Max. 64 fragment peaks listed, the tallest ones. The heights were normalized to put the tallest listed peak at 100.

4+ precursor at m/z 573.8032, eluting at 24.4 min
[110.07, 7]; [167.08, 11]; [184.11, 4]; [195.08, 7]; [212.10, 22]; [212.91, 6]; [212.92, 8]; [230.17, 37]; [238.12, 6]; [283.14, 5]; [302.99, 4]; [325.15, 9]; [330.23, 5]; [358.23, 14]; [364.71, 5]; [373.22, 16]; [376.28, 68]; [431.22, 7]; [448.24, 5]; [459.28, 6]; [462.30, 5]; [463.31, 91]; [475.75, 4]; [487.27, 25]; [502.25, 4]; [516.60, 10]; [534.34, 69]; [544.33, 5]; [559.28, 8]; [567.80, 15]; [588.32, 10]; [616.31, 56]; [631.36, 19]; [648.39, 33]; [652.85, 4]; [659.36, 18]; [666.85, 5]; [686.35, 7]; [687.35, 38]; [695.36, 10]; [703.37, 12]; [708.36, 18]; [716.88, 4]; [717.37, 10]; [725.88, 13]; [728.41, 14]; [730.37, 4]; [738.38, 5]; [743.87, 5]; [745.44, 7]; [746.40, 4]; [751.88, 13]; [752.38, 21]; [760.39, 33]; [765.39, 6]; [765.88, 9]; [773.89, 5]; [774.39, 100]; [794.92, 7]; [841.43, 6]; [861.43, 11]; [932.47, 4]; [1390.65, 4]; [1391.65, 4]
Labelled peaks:
  376.28 y1 +K[TMT6plex]
  463.31 y2 +S
  534.34 y3 +A
  648.39 y4 +N
  745.44 y5 +P
  373.22 y5++
  358.23 b1 +[TMT6plex]-Q
  487.27 b2 +E
  616.31 b3 +E
  687.35 b4 +A
  841.43 b6 +PG
  567.80 b8++ +HR
  666.85 b10++ +PT
  717.37 b11++ +T
  774.39 b12++ +N
  516.60 b12+++
  631.36 y4-NH3
  728.41 y5-NH3
  364.71 y5-NH3++
  746.40 y12-NH3++
  794.92 y13-NH3++
  559.28 b8-NH3++
  708.36 b11-H2O++
  765.39 b12-H2O++
  765.88 b12-NH3++
  330.23 a1
  459.28 a2
  588.32 a3
  659.36 a4
  184.11 int. NP-CO
  212.10 int. NP
  283.14 int. PNA
  448.24 int. PGHR
  110.07 H immonium
  230.17 tag ion
Matches:
- [TMT6plex]-QEEAPGHRPTTNPNASK[TMT6plex]	0.99
Mods: a TMT 6/10/11-plex tag on the N-terminus and a TMT 6/10/11-plex tag on K17; Calculated monoisotopic mass: 2291.2024 Da; Precursor error: -8.2 ppm; Matched intensity: 77%; Source protein: Cysteine and glycine-rich protein 1 (CSRP1, A0A9L0SM87); Neutral mass: 2291.184 Da

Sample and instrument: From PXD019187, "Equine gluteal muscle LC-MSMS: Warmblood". In terms of species, the sample is from Equus caballus. Sample conditions: strain: Warmblood; material: gluteus medius muscle; mixed groups: myofibrillar myopathy and control horses in one TMT10 set; extract: RIPA buffer protein extract, tryptic peptides. The peptides come from proteins digested with trypsin. The mass spectrometer used for acquisition was Q Exactive HF.